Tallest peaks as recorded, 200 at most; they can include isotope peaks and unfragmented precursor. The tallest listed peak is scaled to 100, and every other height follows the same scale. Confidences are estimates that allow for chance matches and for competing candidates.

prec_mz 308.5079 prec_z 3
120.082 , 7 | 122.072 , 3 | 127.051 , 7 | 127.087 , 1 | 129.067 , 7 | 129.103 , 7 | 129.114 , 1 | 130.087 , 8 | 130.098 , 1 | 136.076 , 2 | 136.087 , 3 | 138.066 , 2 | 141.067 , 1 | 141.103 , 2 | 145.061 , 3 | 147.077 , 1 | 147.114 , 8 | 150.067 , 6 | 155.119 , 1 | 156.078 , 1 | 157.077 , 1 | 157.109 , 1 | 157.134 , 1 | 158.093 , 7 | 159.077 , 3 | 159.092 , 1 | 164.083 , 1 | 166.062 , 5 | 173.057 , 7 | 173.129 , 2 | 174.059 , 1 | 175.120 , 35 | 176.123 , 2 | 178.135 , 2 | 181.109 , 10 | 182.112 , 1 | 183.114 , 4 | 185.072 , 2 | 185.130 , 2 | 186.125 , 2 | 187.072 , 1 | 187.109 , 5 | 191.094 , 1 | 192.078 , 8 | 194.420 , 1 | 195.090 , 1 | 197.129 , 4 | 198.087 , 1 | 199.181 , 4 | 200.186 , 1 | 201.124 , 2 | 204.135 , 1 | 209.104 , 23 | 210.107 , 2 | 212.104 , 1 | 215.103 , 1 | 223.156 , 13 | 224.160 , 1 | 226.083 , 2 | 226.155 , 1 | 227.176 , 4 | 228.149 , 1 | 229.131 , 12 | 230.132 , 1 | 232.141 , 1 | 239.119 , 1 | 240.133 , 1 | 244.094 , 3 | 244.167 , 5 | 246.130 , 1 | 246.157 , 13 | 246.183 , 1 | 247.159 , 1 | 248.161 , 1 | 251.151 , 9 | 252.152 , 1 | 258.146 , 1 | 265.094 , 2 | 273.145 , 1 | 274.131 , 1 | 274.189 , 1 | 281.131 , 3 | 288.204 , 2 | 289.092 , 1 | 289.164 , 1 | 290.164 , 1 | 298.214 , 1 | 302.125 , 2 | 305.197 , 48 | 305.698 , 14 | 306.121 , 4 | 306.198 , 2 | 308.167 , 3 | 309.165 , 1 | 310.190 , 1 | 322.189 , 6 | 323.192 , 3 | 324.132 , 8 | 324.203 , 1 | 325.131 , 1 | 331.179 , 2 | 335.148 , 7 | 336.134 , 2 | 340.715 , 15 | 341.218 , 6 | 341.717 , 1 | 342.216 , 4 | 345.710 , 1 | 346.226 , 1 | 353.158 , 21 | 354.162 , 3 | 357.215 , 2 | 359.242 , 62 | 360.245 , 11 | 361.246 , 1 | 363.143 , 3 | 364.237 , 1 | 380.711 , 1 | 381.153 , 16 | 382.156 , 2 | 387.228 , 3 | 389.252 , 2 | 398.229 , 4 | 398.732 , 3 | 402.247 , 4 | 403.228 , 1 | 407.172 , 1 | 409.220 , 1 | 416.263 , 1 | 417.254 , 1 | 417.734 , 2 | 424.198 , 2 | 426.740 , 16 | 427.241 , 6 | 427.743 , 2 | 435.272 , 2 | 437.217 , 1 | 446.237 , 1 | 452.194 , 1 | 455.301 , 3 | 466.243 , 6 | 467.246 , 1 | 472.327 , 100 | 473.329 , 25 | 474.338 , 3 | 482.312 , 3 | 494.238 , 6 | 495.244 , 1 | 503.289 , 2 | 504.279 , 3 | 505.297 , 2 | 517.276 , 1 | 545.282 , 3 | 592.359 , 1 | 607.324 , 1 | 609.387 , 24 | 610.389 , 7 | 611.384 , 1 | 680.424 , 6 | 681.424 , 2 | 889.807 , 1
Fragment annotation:
129.067  b2
129.114  R immonium
145.061  internal-GD-CO
157.109  y1-H2O
157.134  internal-IA-CO
158.093  y1-NH3
159.077  internal-DA-CO
173.057  internal-GD
174.059  internal-GD isotope
175.120  y1
176.123  y1 isotope
181.109  internal-AH-CO
182.112  internal-AH-CO isotope
185.130  internal-IA
187.072  internal-DA
199.181  internal-II-CO
200.186  internal-II-CO isotope
209.104  internal-AH
210.107  internal-AH isotope
223.156  internal-HI-CO
224.160  internal-HI-CO isotope
226.083  b3-H2O
227.176  internal-II
228.149  y2-H2O
229.131  y2-NH3
230.132  y2-NH3 isotope
244.094  b3
246.157  y2
247.159  y2 isotope
251.151  internal-HI
252.152  internal-HI isotope
298.214  internal-IIA
305.197  y5++
305.698  y5++ isotope
306.198  y5++ 2nd isotope
322.189  internal-AHI
324.132  internal-DAH
340.715  y6++
341.218  y6++ isotope
341.717  y6++ 2nd isotope
342.216  y3-NH3
359.242  y3
360.245  y3 isotope
361.246  y3 2nd isotope
364.237  internal-HII
381.153  internal-GDAH
382.156  internal-GDAH isotope
398.229  y7++
398.732  y7++ isotope
417.734  y8-H2O++
424.198  a5
426.740  y8++
427.241  y8++ isotope
427.743  y8++ 2nd isotope
435.272  internal-AHII
437.217  internal-DAHI
452.194  b5
455.301  y4-NH3
472.327  y4
473.329  y4 isotope
592.359  y5-NH3
609.387  y5
610.389  y5 isotope
680.424  y6
681.424  y6 isotope
Candidate peptides:
  AGDAHIIAR - 0.99
PTMs: none
Precursor error: +3.7 ppm
Share of listed intensity explained: 72%
Bonds covered: 8 of 8
Measured neutral mass: 922.502 Da

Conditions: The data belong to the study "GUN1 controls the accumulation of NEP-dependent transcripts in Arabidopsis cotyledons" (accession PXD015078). Material from Arabidopsis thaliana was analysed. Experimental condition: strain: Col-0; genotype: wild type; material: seedlings (cotyledons); treatment: lincomycin; time: 6 days after sowing; extract: soluble protein fraction. Enzyme used for proteolysis: trypsin. The mass spectrometer was Q Exactive.